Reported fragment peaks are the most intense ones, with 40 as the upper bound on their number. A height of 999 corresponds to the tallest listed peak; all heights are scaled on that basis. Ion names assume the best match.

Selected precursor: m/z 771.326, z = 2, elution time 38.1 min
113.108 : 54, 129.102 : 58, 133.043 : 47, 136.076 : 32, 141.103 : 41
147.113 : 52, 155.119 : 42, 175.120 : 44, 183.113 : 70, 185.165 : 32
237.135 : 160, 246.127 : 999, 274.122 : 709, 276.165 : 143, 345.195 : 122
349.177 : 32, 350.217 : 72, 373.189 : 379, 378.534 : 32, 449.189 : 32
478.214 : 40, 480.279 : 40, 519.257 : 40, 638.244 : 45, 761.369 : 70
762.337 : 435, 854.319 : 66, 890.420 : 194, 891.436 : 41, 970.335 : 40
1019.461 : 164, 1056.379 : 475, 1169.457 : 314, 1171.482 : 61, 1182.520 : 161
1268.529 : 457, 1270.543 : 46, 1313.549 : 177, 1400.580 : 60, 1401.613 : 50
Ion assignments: y1 +K (147.113), y4 +SDE (478.214), y5 +C[Carbamidomethyl] (638.244), y7 +DT (854.319), y9 +SD (1056.379), y10 +L (1169.457), y11 +V (1268.529), b2 +C[Carbamidomethyl]I (274.122), b3 +V (373.189), y1-H2O (129.102), a1 (133.043), a2 (246.127), a3 (345.195)
Top hit: C[Carbamidomethyl]IVLSDDTC[Carbamidomethyl]SDEK
Confidence in the match: very high, 99%
Not ruled out: n/a
Modifications: carbamidomethylation on C1 and carbamidomethylation on C9; Chemical formula: C60H100N16O27S2; Theoretical neutral mass: 1540.6385 Da; Explained intensity: 61%; Observed mass: 1540.637 Da

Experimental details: Source species: Homo sapiens. Sample conditions: material: peripheral blood mononuclear cell nuclear extract; treatment: none (nuclear proteome); extract: nuclear extract, FASP digest; method: label-free, SAX fractionation; fraction: SAX pH 4. Peptides were fragmented with HCD.